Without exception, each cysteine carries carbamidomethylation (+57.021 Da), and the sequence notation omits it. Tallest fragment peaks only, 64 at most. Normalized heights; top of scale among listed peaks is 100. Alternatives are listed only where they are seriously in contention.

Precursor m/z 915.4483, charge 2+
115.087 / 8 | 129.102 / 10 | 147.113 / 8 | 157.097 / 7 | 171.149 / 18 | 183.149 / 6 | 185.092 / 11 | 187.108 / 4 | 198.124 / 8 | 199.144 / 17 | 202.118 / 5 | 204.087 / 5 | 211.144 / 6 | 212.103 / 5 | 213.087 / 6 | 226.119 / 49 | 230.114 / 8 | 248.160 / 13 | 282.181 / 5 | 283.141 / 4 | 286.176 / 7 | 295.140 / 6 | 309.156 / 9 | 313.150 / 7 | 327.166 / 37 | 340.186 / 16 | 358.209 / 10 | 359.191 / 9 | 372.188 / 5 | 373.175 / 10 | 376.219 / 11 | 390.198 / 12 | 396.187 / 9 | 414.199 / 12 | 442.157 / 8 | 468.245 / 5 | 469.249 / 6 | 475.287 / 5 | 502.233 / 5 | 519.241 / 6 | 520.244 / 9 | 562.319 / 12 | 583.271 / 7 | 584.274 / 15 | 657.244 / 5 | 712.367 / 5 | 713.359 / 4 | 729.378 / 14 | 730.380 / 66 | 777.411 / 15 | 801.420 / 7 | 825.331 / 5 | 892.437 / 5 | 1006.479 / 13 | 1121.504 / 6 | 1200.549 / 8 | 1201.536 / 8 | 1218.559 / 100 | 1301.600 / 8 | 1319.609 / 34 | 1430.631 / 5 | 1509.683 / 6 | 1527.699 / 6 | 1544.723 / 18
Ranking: {"VVSPQTPDNDSQSVQTK": "almost certain, 99%"}
Mass error: +1.0 ppm
Bond coverage: 13 of 16
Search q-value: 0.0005
Order not fixed by the main ion series: P4-Q5, S11-Q12
Fragment assignments: 129.102 y1-18, 147.113 y1, 157.097 internal SP-28, 171.149 a2, 185.092 internal SP, 187.108 internal VS, 198.124 internal PQ-28, 199.144 b2, 202.118 internal QT-28, 212.103 internal QT-18, 213.087 internal PD, 226.119 internal PQ, 230.114 internal QT, 248.160 y2, 286.176 b3, 295.140 internal SPQ-18, 309.156 internal PQT-18, 313.150 internal SPQ, 327.166 internal PQT, 358.209 y3-18, 359.191 y3-17, 376.219 y3, 414.199 internal SPQT, 442.157 internal PDND, 475.287 y4, 562.319 y5, 657.244 internal PDNDSQ, 777.411 y7, 892.437 y8, 1006.479 y9, 1121.504 y10, 1200.549 y11-18, 1201.536 y11-17, 1218.559 y11, 1301.600 y12-18, 1319.609 y12, 1430.631 y13-17, 1527.699 y14-17, 1544.723 y14

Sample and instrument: The study covers Spodoptera frugiperda and Trichoplusia ni. Digestion of the proteins employed trypsin. The peak lists were processed by MaxQuant, which moves fragments of known charge to their 1+ m/z.